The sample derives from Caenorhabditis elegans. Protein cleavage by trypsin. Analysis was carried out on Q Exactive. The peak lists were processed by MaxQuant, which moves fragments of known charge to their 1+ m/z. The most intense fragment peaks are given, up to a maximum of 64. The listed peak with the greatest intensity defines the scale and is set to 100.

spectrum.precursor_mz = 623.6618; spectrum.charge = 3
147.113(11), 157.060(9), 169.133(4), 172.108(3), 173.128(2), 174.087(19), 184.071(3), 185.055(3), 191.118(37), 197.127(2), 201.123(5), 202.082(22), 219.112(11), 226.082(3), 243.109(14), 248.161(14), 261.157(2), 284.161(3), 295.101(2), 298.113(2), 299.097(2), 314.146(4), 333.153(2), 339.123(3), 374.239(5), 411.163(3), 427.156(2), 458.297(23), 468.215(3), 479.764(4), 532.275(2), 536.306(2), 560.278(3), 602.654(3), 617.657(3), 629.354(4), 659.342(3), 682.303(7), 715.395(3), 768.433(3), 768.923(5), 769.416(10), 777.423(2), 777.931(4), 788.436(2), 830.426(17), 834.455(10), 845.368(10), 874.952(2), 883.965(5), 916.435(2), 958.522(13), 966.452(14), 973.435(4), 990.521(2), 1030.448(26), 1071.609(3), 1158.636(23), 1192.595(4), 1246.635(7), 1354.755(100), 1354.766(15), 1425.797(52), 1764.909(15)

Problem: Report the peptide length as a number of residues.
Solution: 17 amino acid residues.

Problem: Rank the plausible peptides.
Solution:
1) NSNQAPVSLKDEQPLTK [near certain]

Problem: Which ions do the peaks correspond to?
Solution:
- 147.113: y1
- 169.133: int. PV-CO
- 173.128: int. SL-CO
- 174.087: a2
- 184.071: b2-H2O
- 185.055: b2-NH3
- 197.127: int. PV
- 201.123: int. SL
- 202.082: b2
- 243.109: int. NQ
- 248.161: y2
- 284.161: int. PVS
- 298.113: b3-H2O
- 299.097: b3-NH3
- 314.146: int. NQA
- 427.156: b4-NH3
- 458.297: y4
- 479.764: y8++
- 536.306: y9++
- 617.657: parent-H2O+++
- 629.354: y11++
- 715.395: y6
- 768.433: y14-H2O++
- 768.923: y14-NH3++
- 777.423: y14++
- 830.426: y7
- 834.455: y15++
- 958.522: y8
- 1071.609: y9
- 1158.636: y10
- 1354.755: y12
- 1425.797: y13

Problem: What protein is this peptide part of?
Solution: DUF1014-domain-containing protein (CELE_Y41D4B.11, Q95Y11), residues 36 to 52.

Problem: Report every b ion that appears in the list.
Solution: b2.

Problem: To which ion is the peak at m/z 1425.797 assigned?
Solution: m/z 1425.797 is identified as y13, representing the last 13 residues (APVSLKDEQPLTK), charge 1+.

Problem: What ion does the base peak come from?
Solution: m/z 1354.755 is assigned as y12, that is, the last 12 residues (PVSLKDEQPLTK), charge 1+.